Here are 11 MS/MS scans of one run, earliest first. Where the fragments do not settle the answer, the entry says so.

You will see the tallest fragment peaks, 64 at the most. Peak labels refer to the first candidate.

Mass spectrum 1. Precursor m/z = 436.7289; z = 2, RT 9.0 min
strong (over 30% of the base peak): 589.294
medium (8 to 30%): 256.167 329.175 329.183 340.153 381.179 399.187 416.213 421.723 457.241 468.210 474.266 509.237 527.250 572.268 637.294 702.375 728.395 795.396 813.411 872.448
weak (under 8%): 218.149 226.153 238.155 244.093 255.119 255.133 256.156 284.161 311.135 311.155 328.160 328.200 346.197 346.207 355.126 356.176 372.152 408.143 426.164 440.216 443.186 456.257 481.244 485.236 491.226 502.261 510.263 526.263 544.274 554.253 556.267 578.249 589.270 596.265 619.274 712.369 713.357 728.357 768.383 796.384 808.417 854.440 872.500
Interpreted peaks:
589.294: y5
457.241: y4-NH3
872.448: precursor
474.266: y4
572.268: y5-NH3
399.187: b4
702.375: y6
637.294: b6-H2O
527.250: b5
509.237: b5-H2O
329.183: y3-NH3
256.167: a3
381.179: b4-H2O
346.207: y3
443.186: internal DQQA
218.149: y2
456.257: y4-H2O
440.216: internal T[Dehydrated]LDQ
244.093: internal DQ
284.161: b3
328.200: y3-H2O
372.152: internal DQQ
485.236: internal LDQQ
768.383: y7-NH3
328.160: internal QQA
Best hit: ST[Dehydrated]LDQQAK
Confidence in the match: tentative
Close rivals: S[Dehydrated]TLDQQAK (doubtful)
Same sequence; the site is what is uncertain.
Protein: Cytochrome c1 (CCNA_00507, A0A0H3C704)
Neutral mass: 871.443 Da

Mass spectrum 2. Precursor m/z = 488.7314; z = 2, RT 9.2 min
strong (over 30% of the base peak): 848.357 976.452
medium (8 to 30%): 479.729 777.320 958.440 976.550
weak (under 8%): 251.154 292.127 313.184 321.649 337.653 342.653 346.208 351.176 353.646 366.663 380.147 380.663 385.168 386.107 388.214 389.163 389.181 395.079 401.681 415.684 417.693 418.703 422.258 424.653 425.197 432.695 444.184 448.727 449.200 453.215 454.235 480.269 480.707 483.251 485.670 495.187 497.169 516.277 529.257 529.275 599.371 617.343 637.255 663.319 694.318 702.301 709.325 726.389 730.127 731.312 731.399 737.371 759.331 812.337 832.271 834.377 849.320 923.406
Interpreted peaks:
479.729: precursor-H2O²⁺
415.684: b9²⁺
346.208: y4
702.301: b7
759.331: b8
453.215: y9²⁺
342.653: b7-H2O²⁺
812.337: b9-H2O
834.377: y8
351.176: b4
417.693: y8²⁺
495.187: y5-H2O
Best hit: AAAHLEAGAK with a potassium ion in place of a proton (+37.956 Da); the site is not settled
Confidence in the match: tentative
Neutral mass: 975.448 Da

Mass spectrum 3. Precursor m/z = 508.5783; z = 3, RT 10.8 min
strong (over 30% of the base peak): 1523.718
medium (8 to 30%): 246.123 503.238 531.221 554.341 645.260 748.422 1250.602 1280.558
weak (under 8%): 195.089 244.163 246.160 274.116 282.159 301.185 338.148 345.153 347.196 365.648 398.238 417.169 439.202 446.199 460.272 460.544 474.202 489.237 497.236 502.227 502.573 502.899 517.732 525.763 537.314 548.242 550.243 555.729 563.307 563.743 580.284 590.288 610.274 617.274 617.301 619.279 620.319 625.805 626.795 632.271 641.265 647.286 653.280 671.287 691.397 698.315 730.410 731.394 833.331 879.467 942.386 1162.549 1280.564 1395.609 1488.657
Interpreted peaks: no ion series assigned
Best hit: no reliable match
Neutral mass: 1522.713 Da

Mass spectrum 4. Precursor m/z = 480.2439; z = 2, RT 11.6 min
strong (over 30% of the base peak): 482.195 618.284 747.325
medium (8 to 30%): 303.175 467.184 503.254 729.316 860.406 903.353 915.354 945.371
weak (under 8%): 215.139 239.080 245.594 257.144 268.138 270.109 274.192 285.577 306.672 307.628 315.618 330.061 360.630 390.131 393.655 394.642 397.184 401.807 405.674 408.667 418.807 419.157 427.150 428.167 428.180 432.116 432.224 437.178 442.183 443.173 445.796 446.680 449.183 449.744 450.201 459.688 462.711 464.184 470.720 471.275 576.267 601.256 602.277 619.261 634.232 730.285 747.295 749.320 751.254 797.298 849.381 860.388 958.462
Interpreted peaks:
747.325: y7
618.284: y6
503.254: y5
303.175: y3
729.316: y7-H2O
860.406: y8
432.224: y4
601.256: y6-NH3
Best hit: VIEN[Deamidated]AEGAR
Confidence in the match: confident
Mods: deamidation on N4
Precursor error: +1.3 ppm
Protein: Chaperone protein DnaK (dnaK, P20442)
Neutral mass: 958.473 Da
Residues whose order the peaks leave open: G7-R9

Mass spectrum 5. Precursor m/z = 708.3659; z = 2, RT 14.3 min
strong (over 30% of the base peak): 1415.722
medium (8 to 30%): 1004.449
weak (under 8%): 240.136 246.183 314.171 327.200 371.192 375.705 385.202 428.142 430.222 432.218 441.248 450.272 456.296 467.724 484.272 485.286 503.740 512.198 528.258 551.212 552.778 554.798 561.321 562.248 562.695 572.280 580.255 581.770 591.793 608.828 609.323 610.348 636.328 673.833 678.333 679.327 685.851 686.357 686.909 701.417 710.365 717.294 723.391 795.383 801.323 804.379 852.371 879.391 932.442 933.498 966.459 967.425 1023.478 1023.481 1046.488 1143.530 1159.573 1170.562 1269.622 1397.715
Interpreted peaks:
1415.722: precursor
1046.488: y9
966.459: b8
240.136: b2-NH3
450.272: y4
932.442: y8
1159.573: y10
795.383: y7
1170.562: b10
1269.622: b11
503.740: b9-NH3²⁺
375.705: b6²⁺
1023.481: b9
246.183: y2
Best hit: AK[Carbamidomethyl]INHETDGFVK
Confidence in the match: doubtful
Neutral mass: 1414.717 Da

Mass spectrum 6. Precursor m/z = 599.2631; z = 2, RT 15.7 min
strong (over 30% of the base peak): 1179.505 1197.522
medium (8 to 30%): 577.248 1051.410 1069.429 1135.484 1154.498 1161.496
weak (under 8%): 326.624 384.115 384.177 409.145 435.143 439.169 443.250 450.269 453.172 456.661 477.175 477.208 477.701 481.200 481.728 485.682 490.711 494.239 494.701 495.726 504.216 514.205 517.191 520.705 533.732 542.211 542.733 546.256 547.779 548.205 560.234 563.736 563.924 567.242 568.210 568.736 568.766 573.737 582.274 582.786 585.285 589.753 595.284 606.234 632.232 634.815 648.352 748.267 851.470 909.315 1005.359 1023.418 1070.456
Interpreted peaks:
1197.522: precursor
1051.410: b9
450.269: y4
1023.418: a9
494.239: b4
595.284: b5
542.733: y9²⁺
477.208: b4-NH3
748.267: b6
Best hit: INHETDGFVK plus a calcium ion in place of two protons (+37.947 Da), site not determined
Confidence in the match: tentative
Neutral mass: 1196.512 Da

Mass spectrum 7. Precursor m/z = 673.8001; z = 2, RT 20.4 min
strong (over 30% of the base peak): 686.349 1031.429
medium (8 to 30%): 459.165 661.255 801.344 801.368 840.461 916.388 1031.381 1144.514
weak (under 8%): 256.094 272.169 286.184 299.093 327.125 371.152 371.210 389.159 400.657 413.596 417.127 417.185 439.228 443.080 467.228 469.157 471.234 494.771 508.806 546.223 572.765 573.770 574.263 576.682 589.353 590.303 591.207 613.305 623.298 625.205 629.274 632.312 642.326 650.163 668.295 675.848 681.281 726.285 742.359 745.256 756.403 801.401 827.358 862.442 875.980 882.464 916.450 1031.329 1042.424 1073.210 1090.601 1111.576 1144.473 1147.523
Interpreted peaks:
686.349: y6
1031.429: y9
916.388: y8
1144.514: y10
801.368: y7
661.255: b6
572.765: y10²⁺
272.169: y2
546.223: b5
629.274: y11-H2O²⁺
Best hit: AMIDDDPSTEPR
Confidence in the match: confident
Mods: none
Precursor error: +2.7 ppm
Protein: Integral membrane protein (CCNA_01295, A0A0H3C7S8)
Neutral mass: 1345.586 Da
Residues whose order the peaks leave open: A1-M2, P7-E10, P11-R12

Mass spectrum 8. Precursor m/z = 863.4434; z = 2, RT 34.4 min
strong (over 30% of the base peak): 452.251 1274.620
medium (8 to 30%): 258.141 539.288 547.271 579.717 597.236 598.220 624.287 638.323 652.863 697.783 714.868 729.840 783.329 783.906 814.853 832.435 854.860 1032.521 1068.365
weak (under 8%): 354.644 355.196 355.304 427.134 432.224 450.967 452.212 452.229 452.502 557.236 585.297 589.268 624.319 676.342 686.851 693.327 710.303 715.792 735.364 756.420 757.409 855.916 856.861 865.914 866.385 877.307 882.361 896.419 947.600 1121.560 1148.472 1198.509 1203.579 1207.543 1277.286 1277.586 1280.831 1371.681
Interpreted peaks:
452.251: y5
1274.620: b13
1032.521: b9
258.141: y3
355.196: y4
1371.681: b14
1203.579: b12
756.420: b7
Best hit: GAFRPQVFEGGGAPPPAA
Confidence in the match: fairly confident
Mods: none
Precursor error: +5.1 ppm
Protein: LexA repressor (lexA, Q9A724)
Neutral mass: 1724.872 Da
Residues whose order the peaks leave open: G1-V7, F8-E9, P16-A18

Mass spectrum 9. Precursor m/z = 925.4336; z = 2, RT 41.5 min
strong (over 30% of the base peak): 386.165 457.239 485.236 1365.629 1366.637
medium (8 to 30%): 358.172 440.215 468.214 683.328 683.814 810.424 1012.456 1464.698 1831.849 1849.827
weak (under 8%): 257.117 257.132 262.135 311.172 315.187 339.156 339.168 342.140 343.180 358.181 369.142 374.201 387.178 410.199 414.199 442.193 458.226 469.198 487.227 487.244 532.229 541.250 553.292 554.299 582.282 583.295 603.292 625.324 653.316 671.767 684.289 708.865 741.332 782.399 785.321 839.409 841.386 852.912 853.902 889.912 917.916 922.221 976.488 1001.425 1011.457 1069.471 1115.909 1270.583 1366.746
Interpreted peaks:
485.236: b5
1366.637: y12 13C
386.165: b4
1365.629: y12
457.239: a5
1464.698: y13
440.215: y8-NH3²⁺
468.214: b5-NH3
358.172: a4
683.328: y12²⁺
839.409: b8
369.142: b4-NH3
653.316: b7
414.199: internal GQEV
625.324: a7
1069.471: b10
1011.457: y9
889.912: y16²⁺
582.282: b6
553.292: y5
Best hit: AGQEVPAWDDVETSFAK
Confidence in the match: confident
Mods: none
Precursor error: -0.2 ppm
Protein: DUF1993 domain-containing protein (CCNA_03769, A0A0H3CD32)
Neutral mass: 1848.853 Da
Residues whose order the peaks leave open: G2-E4, V11-E12, T13-K17

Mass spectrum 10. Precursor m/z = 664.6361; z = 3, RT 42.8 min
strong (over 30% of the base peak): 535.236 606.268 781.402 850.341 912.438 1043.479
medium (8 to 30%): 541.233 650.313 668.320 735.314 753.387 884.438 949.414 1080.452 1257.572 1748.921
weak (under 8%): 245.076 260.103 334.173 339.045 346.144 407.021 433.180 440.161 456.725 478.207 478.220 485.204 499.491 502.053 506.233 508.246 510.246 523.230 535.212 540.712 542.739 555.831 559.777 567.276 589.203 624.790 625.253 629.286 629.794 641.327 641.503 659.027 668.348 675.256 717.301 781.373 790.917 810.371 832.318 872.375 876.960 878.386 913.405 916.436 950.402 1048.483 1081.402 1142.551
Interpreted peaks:
850.341: y8
912.438: b8
781.402: b7
535.236: y5
606.268: y6
1043.479: b9
949.414: y9
1080.452: y10
668.320: b6
735.314: y7
650.313: b6-H2O
1257.572: b11
832.318: y8-H2O
567.276: b5
1142.551: b10
478.220: y4
456.725: b8²⁺
916.436: y17-NH3²⁺
510.246: b4
629.286: b11²⁺
717.301: y7-H2O
245.076: internal DE
346.144: internal MVD
Best hit: C[Pyro-carbamidomethyl]RPIGTLMMVDEAGSDEK
Confidence in the match: leaning
Neutral mass: 1990.886 Da

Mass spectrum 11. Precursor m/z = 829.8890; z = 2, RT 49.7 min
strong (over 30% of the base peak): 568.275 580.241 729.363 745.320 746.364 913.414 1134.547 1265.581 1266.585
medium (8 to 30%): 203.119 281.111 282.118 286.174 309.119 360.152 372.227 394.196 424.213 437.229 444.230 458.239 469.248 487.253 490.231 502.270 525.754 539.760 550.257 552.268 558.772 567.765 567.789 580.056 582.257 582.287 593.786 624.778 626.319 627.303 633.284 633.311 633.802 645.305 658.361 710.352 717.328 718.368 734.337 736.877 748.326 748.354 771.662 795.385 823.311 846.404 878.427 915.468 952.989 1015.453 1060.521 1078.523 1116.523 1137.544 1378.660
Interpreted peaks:
913.414: y8
1134.547: b13
1266.585: b14 13C
745.320: y6
1265.581: b14
746.364: b9
582.257: y5
627.303: b8-H2O
1378.660: b15
281.111: y2
394.196: y3
718.368: a9
1116.523: b13-H2O
487.253: b6
Best hit: IGGTASGTTPAYGMIDF
Confidence in the match: fairly confident
Mods: none
Precursor error: -1.4 ppm
Protein: TonB-dependent outer membrane receptor ChvT (chvT, A0A0H3CCA6)
Neutral mass: 1657.763 Da
Residues whose order the peaks leave open: I1-S6, G7-T9, P10-A11, D16-F17

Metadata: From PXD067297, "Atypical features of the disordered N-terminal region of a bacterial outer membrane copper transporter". The sample was taken from Caulobacter vibrioides NA1000. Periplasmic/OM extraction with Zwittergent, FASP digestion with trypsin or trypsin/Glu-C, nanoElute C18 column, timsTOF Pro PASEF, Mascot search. Recorded for this sample: strain: NA1000; medium: PYE. Cleaved with trypsin. The measurements were made on timsTOF Pro.